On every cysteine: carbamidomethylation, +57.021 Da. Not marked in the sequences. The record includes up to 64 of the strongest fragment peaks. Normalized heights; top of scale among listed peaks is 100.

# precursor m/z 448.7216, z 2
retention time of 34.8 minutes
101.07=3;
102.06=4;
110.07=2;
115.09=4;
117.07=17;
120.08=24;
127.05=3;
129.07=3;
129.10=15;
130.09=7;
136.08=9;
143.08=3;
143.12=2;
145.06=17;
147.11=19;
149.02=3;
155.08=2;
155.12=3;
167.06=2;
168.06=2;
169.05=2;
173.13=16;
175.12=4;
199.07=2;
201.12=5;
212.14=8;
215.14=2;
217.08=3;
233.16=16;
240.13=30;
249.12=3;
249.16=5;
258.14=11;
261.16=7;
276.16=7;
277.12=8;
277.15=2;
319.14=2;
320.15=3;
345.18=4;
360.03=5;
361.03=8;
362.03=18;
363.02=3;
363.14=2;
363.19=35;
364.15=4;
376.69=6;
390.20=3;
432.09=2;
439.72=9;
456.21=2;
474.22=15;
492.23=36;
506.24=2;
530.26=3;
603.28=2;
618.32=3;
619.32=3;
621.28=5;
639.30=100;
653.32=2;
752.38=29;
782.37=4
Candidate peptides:
1) GSLFESEK | high
Modifications: none | Chemical formula: C39H61N9O15 | Monoisotopic mass: 895.4287 Da | Intensity explained: 80%
Fragment annotation: 147.11: y1 +K, 276.16: y2 +E, 363.19: y3 +S, 492.23: y4 +E, 639.30: y5 +F, 320.15: y5^2, 752.38: y6 +L, 376.69: y6^2, 145.06: b2 +GS, 258.14: b3 +L, 621.28: b6 +FES, 129.10: y1-H2O, 130.09: y1-NH3, 345.18: y3-H2O, 474.22: y4-H2O, 127.05: b2-H2O, 240.13: b3-H2O, 603.28: b6-H2O, 117.07: a2, 439.72: precursor-H2O^2, 173.13: int SL-CO, 199.07: int ES-H2O, 201.12: int SL, 217.08: int ES, 233.16: int LF-CO, 249.12: int FE-CO, 261.16: int LF, 277.12: int FE, 364.15: int FES, 390.20: int LFE, 102.06: imm(E), 120.08: imm(F)

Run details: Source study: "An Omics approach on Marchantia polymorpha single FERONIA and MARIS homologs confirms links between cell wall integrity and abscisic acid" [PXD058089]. Species sampled: Marchantia polymorpha. The sample: run type: fraction series; material: thallus with rhizoids; pooled conditions: Tak-1, Tak-2, Mpfer-1, Mpmri-1; extract: strong cation exchange fractionation; fraction: SCX fraction 6. The proteins had been digested by trypsin. Run on Q Exactive Plus, fragmented with HCD.